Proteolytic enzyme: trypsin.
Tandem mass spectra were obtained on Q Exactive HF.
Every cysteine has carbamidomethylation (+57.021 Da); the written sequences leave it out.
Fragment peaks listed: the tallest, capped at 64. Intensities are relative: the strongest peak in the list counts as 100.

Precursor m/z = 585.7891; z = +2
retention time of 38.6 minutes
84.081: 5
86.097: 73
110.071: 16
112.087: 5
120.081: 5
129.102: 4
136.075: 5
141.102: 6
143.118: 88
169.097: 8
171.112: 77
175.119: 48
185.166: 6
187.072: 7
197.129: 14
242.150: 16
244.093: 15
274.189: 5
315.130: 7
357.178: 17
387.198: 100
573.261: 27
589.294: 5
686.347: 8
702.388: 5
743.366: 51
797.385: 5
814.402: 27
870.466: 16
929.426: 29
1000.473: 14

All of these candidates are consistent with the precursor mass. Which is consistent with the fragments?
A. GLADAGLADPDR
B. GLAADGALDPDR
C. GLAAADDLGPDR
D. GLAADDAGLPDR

GLADAGLADPDR, candidate A.

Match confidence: 0.99
Peaks accounted for:
* 86.10 = imm(L/I)
* 112.09 = imm(R-17)
* 143.12 = a2
* 171.11 = b2
* 175.12 = y1
* 187.07 = internal AD
* 242.15 = b3
* 244.09 = internal DAG
* 315.13 = internal ADAG
* 357.18 = b4
* 387.20 = y3
* 573.26 = y5
* 686.35 = y6
* 743.37 = y7
* 797.39 = y8-17
* 814.40 = y8
* 929.43 = y9
* 1000.47 = y10